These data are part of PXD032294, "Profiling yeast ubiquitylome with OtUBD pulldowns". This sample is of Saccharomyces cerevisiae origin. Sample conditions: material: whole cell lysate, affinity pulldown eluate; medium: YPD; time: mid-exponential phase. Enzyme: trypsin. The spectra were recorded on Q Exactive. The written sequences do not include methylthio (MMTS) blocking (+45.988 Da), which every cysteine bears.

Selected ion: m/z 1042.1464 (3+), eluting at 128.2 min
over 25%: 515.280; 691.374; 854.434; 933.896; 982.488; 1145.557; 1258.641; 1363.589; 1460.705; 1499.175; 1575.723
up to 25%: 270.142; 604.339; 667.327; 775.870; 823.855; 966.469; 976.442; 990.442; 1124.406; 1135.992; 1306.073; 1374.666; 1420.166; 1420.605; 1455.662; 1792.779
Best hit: KSALDEVFGRDDTDDSDIYQYSSQTLR (90%)
Modifications: none
Calculated mass: 3123.4269 Da
Mass error: -3.0 ppm
Bonds covered: 10 of 26
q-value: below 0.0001
Protein: Protein PAL1 (PAL1, Q05518)
Residues: 292-318
Taxon: Saccharomyces cerevisiae
Stretches of unproven order: K1-D5, E6-D12, T13-D14, S16-D17, S23-R27
Assignments: 604.339 is y5; 691.374 is y6; 854.434 is y7; 982.488 is y8; 1145.557 is y9; 1258.641 is y10; 1460.705 is y12; 1575.723 is y13; 515.280 is b5; 667.327 is b12^2+; 933.896 is b17^2+; 990.442 is b18^2+; 1135.992 is b20^2+; 270.142 is b3-17; 823.855 is b15-18^2+